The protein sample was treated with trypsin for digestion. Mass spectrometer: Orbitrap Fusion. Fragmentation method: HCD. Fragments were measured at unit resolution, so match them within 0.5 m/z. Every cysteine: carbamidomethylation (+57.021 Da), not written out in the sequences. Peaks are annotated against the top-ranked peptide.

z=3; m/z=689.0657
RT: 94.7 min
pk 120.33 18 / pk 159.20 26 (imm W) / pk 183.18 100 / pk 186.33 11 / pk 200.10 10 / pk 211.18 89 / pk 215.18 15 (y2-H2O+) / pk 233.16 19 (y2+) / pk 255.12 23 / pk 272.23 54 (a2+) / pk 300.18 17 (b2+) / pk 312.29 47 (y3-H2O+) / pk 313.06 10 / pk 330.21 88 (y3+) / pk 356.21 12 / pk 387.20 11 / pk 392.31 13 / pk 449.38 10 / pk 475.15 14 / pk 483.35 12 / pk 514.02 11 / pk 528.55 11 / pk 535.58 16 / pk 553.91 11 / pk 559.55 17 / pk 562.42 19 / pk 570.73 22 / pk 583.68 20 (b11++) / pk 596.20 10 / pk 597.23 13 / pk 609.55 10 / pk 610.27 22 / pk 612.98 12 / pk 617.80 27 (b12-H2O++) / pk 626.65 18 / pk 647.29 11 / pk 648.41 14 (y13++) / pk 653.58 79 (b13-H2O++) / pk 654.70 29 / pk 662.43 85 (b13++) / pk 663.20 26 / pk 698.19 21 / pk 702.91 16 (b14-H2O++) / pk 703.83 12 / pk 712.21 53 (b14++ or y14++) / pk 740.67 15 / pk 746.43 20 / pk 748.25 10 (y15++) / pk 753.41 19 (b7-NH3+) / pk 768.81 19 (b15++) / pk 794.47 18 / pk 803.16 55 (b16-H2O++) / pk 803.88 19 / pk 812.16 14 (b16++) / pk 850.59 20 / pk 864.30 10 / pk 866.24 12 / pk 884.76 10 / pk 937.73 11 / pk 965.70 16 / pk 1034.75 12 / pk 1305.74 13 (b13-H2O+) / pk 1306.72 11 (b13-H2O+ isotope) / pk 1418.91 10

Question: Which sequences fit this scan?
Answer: WLGTLAQRPAASAVLSLPLT
Probability: 0.99
Could also be: nothing close

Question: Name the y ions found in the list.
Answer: y2, y3, y13 and y15.

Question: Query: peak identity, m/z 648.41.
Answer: At m/z 648.41: y13++, corresponding to the last 13 residues (RPAASAVLSLPLT), charge 2+.

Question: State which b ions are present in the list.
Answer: b2, b11, b13, b15 and b16.